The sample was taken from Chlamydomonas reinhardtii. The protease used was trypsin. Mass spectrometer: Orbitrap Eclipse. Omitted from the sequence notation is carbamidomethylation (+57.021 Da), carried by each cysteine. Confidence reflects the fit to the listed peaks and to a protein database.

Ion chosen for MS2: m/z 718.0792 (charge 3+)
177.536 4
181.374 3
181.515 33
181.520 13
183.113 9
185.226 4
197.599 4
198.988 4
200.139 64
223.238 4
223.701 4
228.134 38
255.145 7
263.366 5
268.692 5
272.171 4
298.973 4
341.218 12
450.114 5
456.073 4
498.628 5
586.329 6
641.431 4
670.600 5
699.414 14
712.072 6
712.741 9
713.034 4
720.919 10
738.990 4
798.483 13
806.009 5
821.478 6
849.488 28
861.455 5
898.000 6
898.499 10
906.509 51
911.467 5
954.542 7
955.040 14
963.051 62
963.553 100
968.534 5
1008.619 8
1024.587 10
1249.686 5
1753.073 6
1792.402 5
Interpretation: NILNGTVFREPIVISNIPR
P(correct): 0.99
Modifications: none; Molecular formula: C97H162N28O27; Matched intensity: 71%; Cleavages seen: 9 of 18; Organism: Chlamydomonas reinhardtii; Measured neutral mass: 2151.216 Da; Order not shown by the fragments: N1-I2, G5-V7, F8-E10, P11-I12, S15-I17, P18-R19
Assigned peaks:
200.139 → a2
228.134 → b2
255.145 → y2-NH3
272.171 → y2
341.218 → b3
586.329 → y5
699.414 → y6
712.072 → prec-H2O+++
720.919 → y12++
798.483 → y7
849.488 → y15++
898.000 → y16-NH3++
898.499 → y16-NH3++ iso1
906.509 → y16++
954.542 → y17-NH3++
955.040 → y17-NH3++ iso1
963.051 → y17++
963.553 → y17++ iso1
1008.619 → y9